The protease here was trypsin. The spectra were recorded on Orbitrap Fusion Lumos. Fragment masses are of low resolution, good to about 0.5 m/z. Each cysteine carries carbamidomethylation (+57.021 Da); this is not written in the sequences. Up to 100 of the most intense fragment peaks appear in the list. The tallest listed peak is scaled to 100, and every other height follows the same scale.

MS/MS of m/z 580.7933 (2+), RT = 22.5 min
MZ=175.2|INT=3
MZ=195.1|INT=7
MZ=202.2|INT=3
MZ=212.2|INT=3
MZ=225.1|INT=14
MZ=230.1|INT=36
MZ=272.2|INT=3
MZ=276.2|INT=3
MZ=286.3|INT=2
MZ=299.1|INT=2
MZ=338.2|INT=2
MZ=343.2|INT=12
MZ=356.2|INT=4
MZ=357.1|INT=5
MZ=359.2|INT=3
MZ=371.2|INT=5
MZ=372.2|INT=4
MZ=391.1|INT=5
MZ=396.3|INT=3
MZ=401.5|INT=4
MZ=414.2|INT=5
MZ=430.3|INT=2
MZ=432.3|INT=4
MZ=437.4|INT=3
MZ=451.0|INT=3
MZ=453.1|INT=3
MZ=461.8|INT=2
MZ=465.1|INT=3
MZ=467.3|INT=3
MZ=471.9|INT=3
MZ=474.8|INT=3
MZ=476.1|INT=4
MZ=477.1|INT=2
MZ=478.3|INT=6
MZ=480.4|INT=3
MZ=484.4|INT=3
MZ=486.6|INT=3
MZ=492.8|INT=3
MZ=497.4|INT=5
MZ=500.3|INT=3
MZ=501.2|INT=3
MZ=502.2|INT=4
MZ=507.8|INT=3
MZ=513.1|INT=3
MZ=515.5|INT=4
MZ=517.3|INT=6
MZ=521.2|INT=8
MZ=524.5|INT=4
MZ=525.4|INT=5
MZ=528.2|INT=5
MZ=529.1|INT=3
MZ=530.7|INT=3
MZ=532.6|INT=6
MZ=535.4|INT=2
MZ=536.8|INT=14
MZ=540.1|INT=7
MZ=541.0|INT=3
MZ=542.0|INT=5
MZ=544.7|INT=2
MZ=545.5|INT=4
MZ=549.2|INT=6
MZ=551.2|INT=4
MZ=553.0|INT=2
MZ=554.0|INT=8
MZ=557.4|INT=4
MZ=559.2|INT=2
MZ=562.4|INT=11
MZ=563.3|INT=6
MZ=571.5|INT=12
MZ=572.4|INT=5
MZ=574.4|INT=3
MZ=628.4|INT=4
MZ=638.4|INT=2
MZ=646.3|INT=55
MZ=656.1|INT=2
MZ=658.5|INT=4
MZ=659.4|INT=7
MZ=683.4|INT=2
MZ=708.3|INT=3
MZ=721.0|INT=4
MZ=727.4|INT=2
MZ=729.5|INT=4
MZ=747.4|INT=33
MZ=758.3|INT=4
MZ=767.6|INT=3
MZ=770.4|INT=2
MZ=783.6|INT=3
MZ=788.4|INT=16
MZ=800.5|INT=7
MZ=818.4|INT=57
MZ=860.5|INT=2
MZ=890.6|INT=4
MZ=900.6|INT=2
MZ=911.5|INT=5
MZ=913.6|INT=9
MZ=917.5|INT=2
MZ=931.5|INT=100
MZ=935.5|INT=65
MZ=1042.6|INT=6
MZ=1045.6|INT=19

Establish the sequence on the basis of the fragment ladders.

The neutral mass is 1159.572 Da for the 2+ precursor at m/z 580.7933.

The y series goes from the C-terminus, and its starting value is water plus a proton (19.018):
y2 276.2: +257.2 = possibly A + W, or C(+57.02) + P, or E + K/Q, or R + T
y3 391.1: +114.9 = D
y4 478.3: +87.2 = S
y5 549.2: +70.9 = A
y6 646.3: +97.1 = P
y7 747.4: +101.1 = T
y8 818.4: +71.0 = A
y9 931.5: +113.1 = L/I
What is left from the last y ion to MH+: 229.1 = possibly D + N, or K/Q + T

Reading the b ions from the N-terminus, with a proton (1.007) as the start:
b2 230.1: +229.1 = possibly D + N, or K/Q + T
b3 343.2: +113.1 = L/I
b4 414.2: +71.0 = A
b(n) 683.4: +269.2 = possibly L/I + R
b(n) 770.4: +87.0 = S
Gap from the last b ion to MH+ - H2O: 372.2 = maybe W + W

Result: <229.1>LATPASD<257.2>, incomplete where a mass is shown. L is written for L/I.

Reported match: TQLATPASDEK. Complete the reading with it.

229.1 Da is TQ, whose residues add up to 229.106.
257.2 Da is EK, whose residues add up to 257.138.
Peptide mass: 1159.572 Da (calculated).

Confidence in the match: very high
Peak annotations:
y(9)+	931.5
y(8)+	818.4
y(6)+	646.3
b(2)+	230.1
y(7)+	747.4
b(3)+	343.2
precursor-H2O++	571.5
y(9)-H2O+	913.6
y(10)-H2O++	521.2
y(5)+	549.2
y(4)+	478.3
y(3)+	391.1
b(4)+	414.2
y(2)+	276.2
b(2)-H2O+	212.2
a(2)+	202.2
b(4)-H2O+	396.3
b(8)+	770.4
b(7)+	683.4